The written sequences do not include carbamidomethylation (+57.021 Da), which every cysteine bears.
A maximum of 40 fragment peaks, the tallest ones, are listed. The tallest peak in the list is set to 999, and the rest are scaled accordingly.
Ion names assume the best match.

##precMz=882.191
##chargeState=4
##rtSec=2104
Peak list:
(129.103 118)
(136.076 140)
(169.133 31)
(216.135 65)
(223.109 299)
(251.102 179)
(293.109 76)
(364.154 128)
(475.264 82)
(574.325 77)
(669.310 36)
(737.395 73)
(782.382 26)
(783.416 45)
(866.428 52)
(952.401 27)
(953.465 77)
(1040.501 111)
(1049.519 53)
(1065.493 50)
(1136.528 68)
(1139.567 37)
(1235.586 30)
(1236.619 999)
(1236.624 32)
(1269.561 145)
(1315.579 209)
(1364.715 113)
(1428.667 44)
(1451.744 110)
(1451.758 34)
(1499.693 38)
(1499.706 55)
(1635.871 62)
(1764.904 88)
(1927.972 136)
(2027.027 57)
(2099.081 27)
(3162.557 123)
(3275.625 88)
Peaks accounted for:
475.264	y4
574.325	y5
737.395	y6
866.428	y7
953.465	y8
1040.501	y9
1139.567	y10
1236.624	y11
1364.715	y12
1451.744	y13
1635.871	y15
1764.904	y16
1927.972	y17
2027.027	y18
3162.557	y29
3275.625	y30
251.102	b2
1315.579	b12
1428.667	b13
1499.706	b14
223.109	a2
216.135	int. SK
136.076	immonium Y
Plausible peptides:
1. SYISGYQASKDDIAVYEALSKPVSSEYVNVSR, 0.99
Elemental formula: C156H241N39O54; Share of listed intensity explained: 54%; Backbone bonds with an ion: 18 of 31; Organism: Cucumis melo; Observed mass: 3524.735 Da

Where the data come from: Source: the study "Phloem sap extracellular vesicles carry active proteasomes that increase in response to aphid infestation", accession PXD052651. The sample under study is from Cucumis melo var. momordica. Conditions of this sample: material: phloem sap extracellular vesicles. The enzyme used for digestion was trypsin. Instrument used: TripleTOF 5600.